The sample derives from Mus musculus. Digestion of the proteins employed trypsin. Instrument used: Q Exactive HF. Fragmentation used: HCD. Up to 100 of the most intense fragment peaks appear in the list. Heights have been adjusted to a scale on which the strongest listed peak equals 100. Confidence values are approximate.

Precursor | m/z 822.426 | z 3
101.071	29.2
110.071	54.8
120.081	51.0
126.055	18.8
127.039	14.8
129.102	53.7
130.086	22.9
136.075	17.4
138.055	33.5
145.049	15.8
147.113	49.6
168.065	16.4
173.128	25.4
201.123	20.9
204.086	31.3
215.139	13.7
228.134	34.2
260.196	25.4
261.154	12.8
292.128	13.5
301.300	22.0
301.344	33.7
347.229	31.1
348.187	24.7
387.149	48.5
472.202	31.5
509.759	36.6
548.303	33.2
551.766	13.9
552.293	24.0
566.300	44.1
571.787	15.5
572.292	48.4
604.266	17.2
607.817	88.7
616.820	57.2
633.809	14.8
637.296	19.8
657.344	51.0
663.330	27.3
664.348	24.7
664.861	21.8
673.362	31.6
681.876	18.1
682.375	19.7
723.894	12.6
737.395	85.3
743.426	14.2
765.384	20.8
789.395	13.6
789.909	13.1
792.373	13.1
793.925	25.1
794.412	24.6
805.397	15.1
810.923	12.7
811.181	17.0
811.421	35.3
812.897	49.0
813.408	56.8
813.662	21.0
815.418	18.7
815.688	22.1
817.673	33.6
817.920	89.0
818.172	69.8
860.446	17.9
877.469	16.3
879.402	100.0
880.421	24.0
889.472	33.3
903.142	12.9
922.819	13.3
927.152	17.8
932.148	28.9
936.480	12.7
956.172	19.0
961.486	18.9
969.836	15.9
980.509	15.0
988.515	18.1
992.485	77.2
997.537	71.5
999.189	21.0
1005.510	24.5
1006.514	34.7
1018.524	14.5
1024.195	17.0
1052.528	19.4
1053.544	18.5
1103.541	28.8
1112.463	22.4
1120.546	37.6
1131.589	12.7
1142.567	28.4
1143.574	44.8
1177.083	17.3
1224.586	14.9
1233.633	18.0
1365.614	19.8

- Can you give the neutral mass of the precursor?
  2464.256 Da, where the mass equals 3 times (m/z − 1.00728).

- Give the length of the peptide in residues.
  Residue count: 22.

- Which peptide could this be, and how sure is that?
  INEDPRVHGLTLQISEDSLSNK
Conf.: 0.99
Alternative assignments: none

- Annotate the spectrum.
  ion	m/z
imm(Q)	101.071
imm(H)	110.071
y1-H2O	129.102
y1-NH3	130.086
y1	147.113
IS-CO internal	173.128
IS internal	201.123
LT internal	215.139
b2	228.134
y2	261.154
y3	348.187
b4	472.202
b9 2+	509.759
y5	548.303
y10-H2O 2+	551.766
b10 2+	566.300
b11-H2O 2+	607.817
b11 2+	616.820
y6	663.330
b12 2+	673.362
b13 2+	737.395
y7	792.373
b14 2+	793.925
y8	879.402
b8	961.486
y9	992.485
y18 2+	997.537
y10	1120.546
b10	1131.589
y11	1233.633

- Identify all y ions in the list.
  y1, y2, y3, y5, y6, y7, y8, y9, y10, y11 and y18.

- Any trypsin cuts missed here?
  Missed cleavages: 1; C-terminal to R6.

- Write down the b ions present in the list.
  b2, b4, b8, b9, b10, b11, b12, b13 and b14.